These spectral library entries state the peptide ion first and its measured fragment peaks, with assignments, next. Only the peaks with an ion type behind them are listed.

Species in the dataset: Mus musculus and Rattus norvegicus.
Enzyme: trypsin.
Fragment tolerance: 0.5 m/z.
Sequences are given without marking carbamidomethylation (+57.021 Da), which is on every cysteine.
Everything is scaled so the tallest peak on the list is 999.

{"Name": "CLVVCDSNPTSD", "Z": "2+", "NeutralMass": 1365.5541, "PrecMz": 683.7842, "peak_list": {"948.37": [999, "b8"], "419.12": [602, "y4"], "373.14": [464, "b3"], "895.32": [383, "y8"], "632.31": [316, "b5"], "1146.52": [305, "b10"], "994.44": [299, "y9"], "735.22": [250, "y7"], "472.22": [226, "b4"], "930.38": [204, "b8-H2O"], "834.38": [197, "b7"], "976.40": [176, "y9-H2O"], "533.12": [152, "y5"], "274.07": [129, "b2"], "454.27": [119, "b4-H2O"], "747.28": [114, "b6"], "620.39": [101, "y6"], "246.08": [96, "a2"]}}
How sure: 99%